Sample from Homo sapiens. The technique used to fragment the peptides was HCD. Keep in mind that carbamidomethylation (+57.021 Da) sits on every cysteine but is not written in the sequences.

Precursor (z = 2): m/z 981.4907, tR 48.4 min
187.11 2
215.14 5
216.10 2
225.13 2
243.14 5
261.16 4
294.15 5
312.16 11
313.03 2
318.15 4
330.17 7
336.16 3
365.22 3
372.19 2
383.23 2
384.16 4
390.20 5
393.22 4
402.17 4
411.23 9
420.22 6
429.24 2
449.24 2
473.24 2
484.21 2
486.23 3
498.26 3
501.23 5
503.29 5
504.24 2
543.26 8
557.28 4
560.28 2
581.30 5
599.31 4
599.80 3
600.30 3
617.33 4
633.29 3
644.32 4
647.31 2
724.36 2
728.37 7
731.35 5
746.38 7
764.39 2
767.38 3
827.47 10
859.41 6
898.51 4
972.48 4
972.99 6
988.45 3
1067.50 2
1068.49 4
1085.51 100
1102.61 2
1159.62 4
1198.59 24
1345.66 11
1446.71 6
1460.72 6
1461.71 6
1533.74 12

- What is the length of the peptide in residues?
  18 residues long.

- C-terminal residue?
  Arginine, R.

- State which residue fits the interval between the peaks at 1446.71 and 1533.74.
  Here the gap is 87.03, a match for serine (S) with its residue mass of 87.03.

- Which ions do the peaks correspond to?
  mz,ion
420.22,y(4)
557.28,y(5)
644.32,y(6)
731.35,y(7)
859.41,y(8)
988.45,y(9)
1085.51,y(10)
543.26,y(10)++
1198.59,y(11)
599.80,y(11)++
1345.66,y(12)
1446.71,y(13)
1533.74,y(14)
767.38,y(14)++
243.14,b(2)
330.17,b(3)
429.24,b(4)
764.39,b(7)
1067.50,y(10)-H2O
225.13,b(2)-H2O
312.16,b(3)-H2O
411.23,b(4)-H2O
498.26,b(5)-H2O
599.31,b(6)-H2O
746.38,b(7)-H2O
215.14,a(2)
972.48,p-H2O++
187.11,internal SV
216.10,internal QS
318.15,internal STF-H2O
336.16,internal STF
449.24,internal STFL
972.99,p-H2O++ M+1

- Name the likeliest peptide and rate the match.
  Q(deam)LSVSTFLPEQSSHGTSR
Chance of being right: 99%
Runners-up: none in contention